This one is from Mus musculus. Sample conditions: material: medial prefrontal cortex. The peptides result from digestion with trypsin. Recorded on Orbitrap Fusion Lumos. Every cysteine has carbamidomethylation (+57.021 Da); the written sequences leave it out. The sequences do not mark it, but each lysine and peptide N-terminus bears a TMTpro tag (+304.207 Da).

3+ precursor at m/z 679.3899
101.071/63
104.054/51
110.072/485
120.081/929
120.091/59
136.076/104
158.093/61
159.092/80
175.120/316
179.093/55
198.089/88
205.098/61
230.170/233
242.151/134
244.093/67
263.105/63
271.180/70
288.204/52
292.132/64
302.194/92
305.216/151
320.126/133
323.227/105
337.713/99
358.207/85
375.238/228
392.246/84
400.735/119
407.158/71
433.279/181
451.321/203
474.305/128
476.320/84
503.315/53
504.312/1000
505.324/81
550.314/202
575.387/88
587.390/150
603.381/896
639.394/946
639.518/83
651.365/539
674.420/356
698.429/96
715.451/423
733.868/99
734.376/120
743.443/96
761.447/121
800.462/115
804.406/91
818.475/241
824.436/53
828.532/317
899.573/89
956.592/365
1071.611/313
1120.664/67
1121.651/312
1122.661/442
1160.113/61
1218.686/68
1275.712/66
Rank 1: GAAVASGFDGAIQLVSLR - 0.99
Modified residues: only the fixed ones; Formula: C84[13C]7H151N23[15N]2O27; Theoretical neutral mass: 2035.1387 Da; Mass error: +4.5 ppm; Explained intensity: 61%; Taxon: Mus musculus; Observed mass: 2035.148 Da
Fragment matches:
* 101.07 = imm. Q
* 120.08 = imm. F
* 158.09 = y1-NH3
* 175.12 = y1
* 205.10 = int. GF
* 242.15 = int. IQ
* 244.09 = int. DGA
* 263.11 = int. FD
* 271.18 = y2-NH3
* 288.20 = y2
* 292.13 = int. SGF
* 305.22 = tag ion
* 320.13 = int. GFD
* 358.21 = y3-NH3
* 375.24 = y3
* 407.16 = int. SGFD
* 433.28 = b2
* 474.31 = y4
* 476.32 = a3
* 504.31 = b3
* 575.39 = a4
* 587.39 = y5
* 603.38 = b4
* 674.42 = b5
* 698.43 = y6-NH3
* 715.45 = y6
* 743.44 = b6-H2O
* 761.45 = b6
* 800.46 = b7-H2O
* 818.48 = b7
* 828.53 = y7
* 899.57 = y8
* 956.59 = y9
* 1071.61 = y10
* 1218.69 = y11
* 1275.71 = y12